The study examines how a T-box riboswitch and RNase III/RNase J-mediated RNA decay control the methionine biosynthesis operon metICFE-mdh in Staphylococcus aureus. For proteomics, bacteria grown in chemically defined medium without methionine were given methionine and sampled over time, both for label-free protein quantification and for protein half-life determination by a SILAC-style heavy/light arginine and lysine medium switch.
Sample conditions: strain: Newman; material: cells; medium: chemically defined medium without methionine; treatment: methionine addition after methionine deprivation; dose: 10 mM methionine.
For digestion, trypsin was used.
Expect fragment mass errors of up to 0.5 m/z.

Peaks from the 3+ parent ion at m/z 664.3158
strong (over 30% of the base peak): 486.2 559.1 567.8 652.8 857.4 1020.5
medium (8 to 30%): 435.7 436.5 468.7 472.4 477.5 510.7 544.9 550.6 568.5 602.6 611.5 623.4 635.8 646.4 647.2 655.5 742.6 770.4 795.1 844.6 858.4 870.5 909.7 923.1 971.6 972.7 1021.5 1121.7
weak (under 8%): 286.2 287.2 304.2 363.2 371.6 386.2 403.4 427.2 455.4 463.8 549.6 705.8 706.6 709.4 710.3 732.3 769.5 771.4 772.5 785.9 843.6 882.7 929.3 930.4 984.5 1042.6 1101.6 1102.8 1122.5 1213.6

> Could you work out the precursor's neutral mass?
The neutral mass is 1989.926 Da, from (m/z − 1.00728) × 3.

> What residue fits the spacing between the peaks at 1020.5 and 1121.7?
Observed difference: 101.2. Matching residue: threonine (T). Residue mass: 101.0.

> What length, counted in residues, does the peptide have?
The peptide has 16 residues.

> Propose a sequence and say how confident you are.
{"FRVPQNQTYSFDDM(ox)VK": "confident, 99%"}

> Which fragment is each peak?
b2-H2O+: 286.2
b2+: 304.2
b3+: 403.4
b7++: 435.7
a4+: 472.4
b8-H2O++: 477.5
b8++: 486.2
y8++: 510.7
b9-H2O++: 559.1
b9++: 567.8
b10-H2O++: 602.6
b10++ or b5-NH3+: 611.5
y5+: 623.4
b6+ or b12++: 742.6
y6+: 770.4
y6+ isotope: 771.4
y13-H2O++: 785.9
y13++: 795.1
y14++: 844.6
y7+: 857.4
y7+ isotope: 858.4
b7+: 870.5
b8+: 971.6
b8+ isotope: 972.7
y8+: 1020.5
y8+ isotope: 1021.5
y9+: 1121.7
y9+ isotope: 1122.5

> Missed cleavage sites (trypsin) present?
1, namely after R2.

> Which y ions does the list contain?
y5, y6, y7, y8, y9, y13 and y14.